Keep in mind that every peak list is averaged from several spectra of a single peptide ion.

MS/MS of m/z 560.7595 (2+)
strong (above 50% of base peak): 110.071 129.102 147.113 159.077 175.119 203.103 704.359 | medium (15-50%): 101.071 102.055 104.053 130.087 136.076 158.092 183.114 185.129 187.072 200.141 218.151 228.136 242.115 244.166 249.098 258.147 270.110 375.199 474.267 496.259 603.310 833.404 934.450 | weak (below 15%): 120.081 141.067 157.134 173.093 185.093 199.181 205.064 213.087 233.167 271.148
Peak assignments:
102.055	immonium E
158.092	y1-NH3
159.077	a2
175.119	y1
187.072	b2
270.110	b3-H2O
375.199	y3
474.267	y4
603.310	y5
704.359	y6
833.404	y7
934.450	y8
Top hit: N(+0.98)ATETEVAER, 99%
Modified residues: deamidation on N1
Theoretical neutral mass: 1119.5044 Da
Intensity explained: 37%
Backbone bonds with an ion: 7 of 9
Protein's organism: Escherichia coli
Stretches of unproven order: N1-A2, A8-E9

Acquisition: The sample is from Escherichia coli. How were the ions fragmented? By HCD.